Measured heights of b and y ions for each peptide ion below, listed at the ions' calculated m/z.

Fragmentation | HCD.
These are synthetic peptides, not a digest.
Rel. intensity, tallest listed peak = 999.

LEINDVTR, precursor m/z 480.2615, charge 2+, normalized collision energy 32
175.119 , 70 (y1)
243.134 , 420 (b2)
276.167 , 60 (y2)
359.198 , 10 (y6^2)
375.235 , 200 (y3)
490.262 , 170 (y4)
604.305 , 579 (y5)
717.389 , 999 (y6)
846.432 , 360 (y7)

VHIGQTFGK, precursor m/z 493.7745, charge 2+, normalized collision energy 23
147.113 , 20 (y1)
204.134 , 60 (y2)
237.135 , 799 (b2)
350.219 , 280 (b3)
444.240 , 759 (y8^2)
452.250 , 20 (y4)
535.299 , 20 (b5)
580.309 , 20 (y5)
636.346 , 20 (b6)
637.330 , 460 (y6)
750.414 , 999 (y7)
783.415 , 30 (b7)
840.436 , 30 (b8)
887.473 , 20 (y8)

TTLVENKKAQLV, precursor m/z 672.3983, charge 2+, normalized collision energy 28
118.086 , 36 (y1)
203.103 , 566 (b2)
231.170 , 241 (y2)
316.187 , 614 (b3)
359.229 , 72 (y3)
415.255 , 325 (b4)
465.274 , 60 (y8^2)
514.809 , 421 (y9^2)
544.298 , 132 (b5)
557.317 , 289 (b10^2)
558.361 , 277 (y5)
571.351 , 963 (y10^2)
613.859 , 662 (b11^2)
621.874 , 313 (y11^2)
658.341 , 36 (b6)
686.456 , 180 (y6)
786.436 , 60 (b7)
800.499 , 445 (y7)
914.531 , 144 (b8)
929.541 , 999 (y8)
985.568 , 205 (b9)
1028.610 , 686 (y9)
1113.626 , 156 (b10)
1141.694 , 313 (y10)

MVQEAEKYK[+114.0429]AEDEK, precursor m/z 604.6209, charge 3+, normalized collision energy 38
147.113 , 579 (y1)
231.116 , 470 (b2)
276.155 , 999 (y2)
359.175 , 150 (b3)
391.182 , 360 (y3)
520.225 , 260 (y4)
562.783 , 330 (y8^2)
591.262 , 859 (y5)
627.304 , 110 (y9^2)
662.823 , 190 (y10^2)
727.344 , 220 (y11^2)
791.373 , 160 (y12^2)
833.400 , 609 (y6)
840.907 , 90 (y13^2)
979.455 , 70 (b8)
996.463 , 809 (y7)
1124.558 , 280 (y8)
1253.601 , 140 (y9)
1324.638 , 160 (y10)

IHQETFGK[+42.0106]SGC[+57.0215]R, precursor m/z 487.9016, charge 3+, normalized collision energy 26
175.119 , 40 (y1)
240.105 , 70 (y4^2)
251.150 , 90 (b2)
305.153 , 30 (b5^2)
325.158 , 100 (y5^2)
335.150 , 40 (y2)
353.669 , 70 (y6^2)
379.209 , 70 (b3)
392.171 , 290 (y3)
427.203 , 60 (y7^2)
479.203 , 999 (y4)
492.251 , 40 (b8^2)
508.251 , 70 (b4)
535.767 , 20 (b9^2)
609.299 , 210 (b5)
649.309 , 150 (y5)
706.330 , 400 (y6)
756.367 , 90 (b6)
813.389 , 90 (b7)
853.398 , 40 (y7)
983.495 , 20 (b8)

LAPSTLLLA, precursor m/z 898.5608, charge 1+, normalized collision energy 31
185.128 , 60 (b2)
203.139 , 80 (y2)
282.181 , 60 (b3)
316.223 , 40 (y3)
369.213 , 50 (b4)
470.261 , 350 (b5)
583.345 , 999 (b6)
696.429 , 729 (b7)
714.440 , 360 (y7)
809.513 , 100 (b8)

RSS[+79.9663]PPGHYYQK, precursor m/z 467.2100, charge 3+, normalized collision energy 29
147.113 , 450 (y1)
244.140 , 300 (b2)
275.171 , 170 (y2)
369.682 , 360 (y5^2)
400.166 , 999 (b7^2)
411.139 , 210 (b3)
438.235 , 210 (y3)
446.719 , 250 (y7^2)
481.698 , 809 (b8^2)
495.246 , 999 (y8^2)
563.229 , 350 (b9^2)
601.298 , 549 (y4)
627.259 , 210 (b10^2)
662.266 , 200 (b6)
738.357 , 160 (y5)
795.378 , 240 (y6)
799.325 , 340 (b7)
892.431 , 310 (y7)

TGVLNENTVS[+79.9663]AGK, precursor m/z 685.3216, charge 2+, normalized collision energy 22
147.113 , 190 (y1)
204.134 , 210 (y2)
258.145 , 999 (b3)
275.171 , 190 (y3)
371.229 , 320 (b4)
442.170 , 420 (y4)
485.272 , 140 (b5)
556.753 , 390 (y10^2)
606.287 , 300 (y11^2)
614.314 , 160 (b6)
642.286 , 300 (y6)
756.329 , 370 (y7)
885.371 , 270 (y8)
999.414 , 969 (y9)
1112.498 , 649 (y10)

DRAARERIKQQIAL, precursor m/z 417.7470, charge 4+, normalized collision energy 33
132.102 , 605 (y1)
203.139 , 225 (y2)
285.659 , 28 (b5^2)
350.180 , 14 (b6^2)
366.216 , 28 (b9^3)
408.902 , 183 (b10^3)
428.231 , 28 (b7^2)
451.588 , 999 (b11^3)
484.773 , 28 (b8^2)
489.283 , 549 (b12^3)
512.962 , 591 (b13^3)
612.850 , 28 (b10^2)
676.879 , 42 (b11^2)

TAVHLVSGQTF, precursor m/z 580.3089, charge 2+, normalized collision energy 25
166.086 , 749 (y1)
173.092 , 120 (b2)
267.134 , 859 (y2)
409.219 , 110 (b4)
447.246 , 190 (b9^2)
497.769 , 390 (b10^2)
522.303 , 240 (b5)
539.246 , 70 (y5)
621.372 , 559 (b6)
708.404 , 210 (b7)
765.425 , 80 (b8)
888.457 , 50 (y8)
893.484 , 999 (b9)
994.532 , 300 (b10)

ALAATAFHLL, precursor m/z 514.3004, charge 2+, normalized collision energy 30
132.102 , 10 (y1)
185.128 , 999 (b2)
245.186 , 40 (y2)
256.166 , 470 (b3)
327.203 , 70 (b4)
351.203 , 40 (y6^2)
382.245 , 350 (y3)
428.250 , 20 (b5)
499.287 , 10 (b6)
529.313 , 150 (y4)
701.398 , 360 (y6)
772.435 , 380 (y7)
843.472 , 779 (y8)

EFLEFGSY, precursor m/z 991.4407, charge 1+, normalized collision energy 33
182.081 , 140 (y1)
269.113 , 280 (y2)
277.118 , 999 (b2)
326.135 , 90 (y3)
390.202 , 519 (b3)
473.203 , 120 (y4)
519.245 , 230 (b4)
602.246 , 20 (y5)
666.313 , 30 (b5)
723.335 , 20 (b6)

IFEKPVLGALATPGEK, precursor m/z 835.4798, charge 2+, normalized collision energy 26
147.113 , 20 (y1)
261.160 , 260 (b2)
333.177 , 20 (y3)
390.202 , 250 (b3)
430.230 , 370 (y4)
518.297 , 100 (b4)
531.277 , 100 (y5)
576.835 , 40 (y12^2)
602.314 , 70 (y6)
615.350 , 20 (b5)
640.882 , 210 (y13^2)
705.404 , 100 (y14^2)
714.419 , 40 (b6)
715.398 , 50 (y7)
778.938 , 90 (y15^2)
786.436 , 30 (y8)
827.503 , 100 (b7)
843.457 , 210 (y9)
884.524 , 20 (b8)
955.561 , 30 (b9)
956.541 , 100 (y10)
1055.609 , 40 (y11)
1068.645 , 20 (b10)
1139.682 , 30 (b11)
1152.662 , 999 (y12)
1240.730 , 100 (b12)
1280.757 , 40 (y13)
1409.800 , 30 (y14)

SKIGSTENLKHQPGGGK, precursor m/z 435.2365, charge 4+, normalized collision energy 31
147.113 , 160 (y1)
204.134 , 110 (y2)
208.119 , 250 (y5^2)
216.134 , 460 (b2)
261.156 , 150 (y3)
318.177 , 240 (y4)
329.218 , 140 (b3)
340.677 , 150 (y7^2)
386.240 , 120 (b4)
399.219 , 50 (b11^3)
404.725 , 50 (y8^2)
415.230 , 999 (y5)
461.267 , 60 (y9^2)
473.272 , 50 (b5)
508.271 , 100 (y15^3)
518.288 , 270 (y10^2)
543.289 , 140 (y6)
574.320 , 230 (b6)
582.810 , 170 (y11^2)
633.333 , 200 (y12^2)
676.849 , 240 (y13^2)
680.347 , 220 (y7)
703.362 , 140 (b7)
705.360 , 509 (y14^2)